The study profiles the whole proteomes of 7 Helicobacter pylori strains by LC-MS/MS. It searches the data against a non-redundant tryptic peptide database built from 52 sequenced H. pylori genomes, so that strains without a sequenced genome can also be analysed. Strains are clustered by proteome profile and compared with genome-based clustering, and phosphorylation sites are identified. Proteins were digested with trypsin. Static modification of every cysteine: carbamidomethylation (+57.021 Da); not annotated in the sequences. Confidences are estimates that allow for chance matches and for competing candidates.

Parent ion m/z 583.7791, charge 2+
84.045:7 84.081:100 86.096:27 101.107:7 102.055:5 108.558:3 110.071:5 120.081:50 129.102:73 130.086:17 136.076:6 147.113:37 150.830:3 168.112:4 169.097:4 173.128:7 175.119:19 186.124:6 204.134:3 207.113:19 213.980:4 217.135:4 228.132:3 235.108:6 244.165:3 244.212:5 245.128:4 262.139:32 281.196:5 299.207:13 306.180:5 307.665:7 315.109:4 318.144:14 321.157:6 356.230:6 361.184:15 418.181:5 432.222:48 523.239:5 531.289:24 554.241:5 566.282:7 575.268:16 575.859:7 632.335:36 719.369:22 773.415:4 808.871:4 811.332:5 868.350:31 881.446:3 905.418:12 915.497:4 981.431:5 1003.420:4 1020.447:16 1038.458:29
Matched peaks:
147.11,y1 +K
262.14,y2 +D
554.24,y4 +YE
811.33,y6 +PC
868.35,y7 +G
981.43,y8 +I
1038.46,y9 +G
186.12,b2 +KG
299.21,b3 +I
356.23,b4 +G
905.42,b8
1020.45,b9 +D
129.10,y1-H2O
130.09,y1-NH3
168.11,b2-H2O
169.10,b2-NH3
281.20,b3-H2O
1003.42,b9-NH3
101.11,a1
575.27,prec-NH3(2+)
228.13,internal-GIG
315.11,internal-GPC
84.05,imm. E-H2O
84.08,imm. K-NH3
86.10,imm. L/I
102.06,imm. E
136.08,imm. Y
Assignment: KGIGPCYEDK
Reliability: 0.99
Molecular formula: C50H79N13O17S | Calculated mass: 1165.5438 Da | Precursor error: -0.1 ppm | Explained intensity: 58% | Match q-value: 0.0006 | Protein: Adenylosuccinate synthetase (purA, P56137) | Residues: 123-132 | Neutral mass: 1165.544 Da | Order not fixed by the main ion series: P5-C6, Y7-E8